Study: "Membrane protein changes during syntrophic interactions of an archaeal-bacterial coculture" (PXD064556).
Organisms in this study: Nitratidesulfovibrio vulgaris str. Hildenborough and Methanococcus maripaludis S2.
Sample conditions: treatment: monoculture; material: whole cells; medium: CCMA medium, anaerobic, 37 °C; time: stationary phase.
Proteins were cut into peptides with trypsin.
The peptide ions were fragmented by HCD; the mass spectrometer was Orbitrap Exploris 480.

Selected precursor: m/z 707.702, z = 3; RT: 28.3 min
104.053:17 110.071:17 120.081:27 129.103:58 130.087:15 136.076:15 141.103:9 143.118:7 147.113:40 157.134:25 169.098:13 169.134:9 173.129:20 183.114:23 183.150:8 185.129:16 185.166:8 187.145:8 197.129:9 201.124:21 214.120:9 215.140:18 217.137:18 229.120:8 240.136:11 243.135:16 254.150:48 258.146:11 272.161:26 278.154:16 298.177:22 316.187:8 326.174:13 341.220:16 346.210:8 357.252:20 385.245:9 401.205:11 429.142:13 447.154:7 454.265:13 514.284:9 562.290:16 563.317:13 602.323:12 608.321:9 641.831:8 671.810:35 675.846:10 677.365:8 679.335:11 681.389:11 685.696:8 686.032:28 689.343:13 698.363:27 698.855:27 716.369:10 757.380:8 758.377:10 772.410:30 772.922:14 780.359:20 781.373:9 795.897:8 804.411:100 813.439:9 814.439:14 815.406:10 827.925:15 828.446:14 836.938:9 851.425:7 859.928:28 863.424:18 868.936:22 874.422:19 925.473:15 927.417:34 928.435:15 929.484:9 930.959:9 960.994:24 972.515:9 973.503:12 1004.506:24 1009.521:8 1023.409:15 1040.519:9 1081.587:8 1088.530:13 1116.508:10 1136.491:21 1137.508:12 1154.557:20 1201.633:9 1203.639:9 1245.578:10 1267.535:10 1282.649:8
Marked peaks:
147.113 y1
346.210 y3
562.290 y5
780.359 y7
927.417 y8
1040.519 y9
1154.557 y10
1282.649 y11
641.831 y11++
804.411 y14++
868.936 y15++
925.473 y16++
960.994 y17++
1004.506 y18++
201.124 b2
272.161 b3
385.245 b4
514.284 b5
1081.587 b10
129.103 y1-H2O
130.087 y1-NH3
258.146 y2-NH3
229.120 y4-H2O++
863.424 y8-CH4SO
772.410 y14-CH4SO++
795.897 y14-NH3++
836.938 y15-CH4SO++
859.928 y15-H2O++
972.515 y18-CH4SO++
183.114 b2-H2O
254.150 b3-H2O
815.406 b15-NH3++
173.129 a2
357.252 a4
326.174 EPV internal
401.205 SAIE internal
454.265 PVEK internal
104.053 immonium M
120.081 immonium F
Peptide candidates:
1. LSAIEPVEKNIFAM[+15.9949]SEAQK [confident, 99%]
PTMs: oxidation on M14 | Formula: C93H153N23O31S | Matched intensity: 50% | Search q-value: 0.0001 | Organism: Methanococcus maripaludis | Precursor neutral mass: 2120.084 Da | Residues whose order the peaks leave open: P6-E8, A13-M14, S15-E16, A17-Q18